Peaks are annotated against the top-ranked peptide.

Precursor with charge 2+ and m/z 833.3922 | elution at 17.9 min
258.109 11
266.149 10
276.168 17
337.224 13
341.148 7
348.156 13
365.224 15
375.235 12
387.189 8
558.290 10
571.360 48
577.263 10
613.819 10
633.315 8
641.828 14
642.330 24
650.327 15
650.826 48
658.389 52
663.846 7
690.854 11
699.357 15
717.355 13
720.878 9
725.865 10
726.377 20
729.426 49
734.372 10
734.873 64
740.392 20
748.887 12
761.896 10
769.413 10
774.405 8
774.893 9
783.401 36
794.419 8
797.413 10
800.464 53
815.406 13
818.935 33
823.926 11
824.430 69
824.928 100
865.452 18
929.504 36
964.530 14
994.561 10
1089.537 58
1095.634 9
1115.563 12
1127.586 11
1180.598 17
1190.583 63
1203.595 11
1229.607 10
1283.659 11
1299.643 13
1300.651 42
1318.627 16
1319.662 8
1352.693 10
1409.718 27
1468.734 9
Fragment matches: y2 (276.17); y3 (375.24); y5 (571.36); y6 (658.39); y7 (729.43); y8 (800.46); y9 (929.50); y10 (1089.54); y11 (1190.58); b3 (348.16); b5 (577.26); y12-H2O 2+ (650.83)
Hits: {"AFEQTC(cam)EAASPVVTR": 0.90}
Monoisotopic mass: 1664.7828 Da; Precursor mass error: -7.8 ppm; Backbone bonds with an ion: 10 of 14; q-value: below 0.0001; Order not fixed by the main ion series: A1-E3, P11-V12, T14-R15

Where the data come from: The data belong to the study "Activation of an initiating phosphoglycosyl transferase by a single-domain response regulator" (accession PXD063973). The sample material stems from Myxococcus xanthus DK 1622. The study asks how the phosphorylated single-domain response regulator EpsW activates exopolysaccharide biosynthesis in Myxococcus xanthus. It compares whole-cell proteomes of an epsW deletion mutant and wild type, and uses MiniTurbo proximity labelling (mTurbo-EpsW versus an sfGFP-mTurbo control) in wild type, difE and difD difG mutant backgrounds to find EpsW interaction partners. Sample conditions: strain: DK1622 background; material: cells. The proteins underwent trypsin digestion. Mass spectrometer: Orbitrap Exploris 480. Fragmentation method: HCD.